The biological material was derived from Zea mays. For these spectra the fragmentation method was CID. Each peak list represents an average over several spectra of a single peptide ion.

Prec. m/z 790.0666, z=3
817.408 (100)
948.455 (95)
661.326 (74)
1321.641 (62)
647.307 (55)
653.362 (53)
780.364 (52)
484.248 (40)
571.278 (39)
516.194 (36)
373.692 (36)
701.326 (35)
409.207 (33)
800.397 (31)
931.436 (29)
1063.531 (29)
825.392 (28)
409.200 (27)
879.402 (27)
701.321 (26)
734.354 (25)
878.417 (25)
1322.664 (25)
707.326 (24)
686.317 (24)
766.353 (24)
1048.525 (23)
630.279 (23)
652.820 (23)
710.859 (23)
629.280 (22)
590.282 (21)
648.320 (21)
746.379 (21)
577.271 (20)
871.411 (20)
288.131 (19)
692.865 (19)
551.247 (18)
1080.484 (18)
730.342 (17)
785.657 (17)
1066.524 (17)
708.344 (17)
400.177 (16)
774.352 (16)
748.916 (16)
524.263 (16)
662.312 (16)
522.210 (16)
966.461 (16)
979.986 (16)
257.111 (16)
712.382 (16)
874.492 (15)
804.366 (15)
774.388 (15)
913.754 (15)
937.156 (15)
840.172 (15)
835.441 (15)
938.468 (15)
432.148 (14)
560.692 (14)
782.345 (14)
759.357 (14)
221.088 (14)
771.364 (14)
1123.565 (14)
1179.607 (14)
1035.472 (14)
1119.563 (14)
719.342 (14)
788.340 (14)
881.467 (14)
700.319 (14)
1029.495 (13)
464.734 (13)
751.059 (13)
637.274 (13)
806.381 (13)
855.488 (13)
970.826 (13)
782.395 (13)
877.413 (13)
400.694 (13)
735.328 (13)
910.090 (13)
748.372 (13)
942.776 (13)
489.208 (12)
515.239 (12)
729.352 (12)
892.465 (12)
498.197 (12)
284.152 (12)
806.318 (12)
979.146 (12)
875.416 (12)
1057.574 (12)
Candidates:
  QVAANYVAMVPTGQIFDSSLEK, probable, 90%
Chemical formula: C105H166N26O34S | Calculated mass: 2367.1780 Da | Explained intensity: 34% | Order not fixed by the main ion series: Q1-N5, P11-T12, F16-K22
Fragment assignments: 484.25: b5, 630.28: b6-NH3, 647.31: b6, 648.32: b6 isotope, 652.82: y12-NH3++, 661.33: y12++, 710.86: y13++, 729.35: b7-NH3, 746.38: b7, 800.40: b8-NH3, 817.41: b8, 825.39: y7, 931.44: b9-NH3, 938.47: y8, 948.46: b9, 1029.50: b10-H2O, 1048.53: y9-H2O, 1066.52: y9, 1123.57: y10, 1321.64: y12, 1322.66: y12 isotope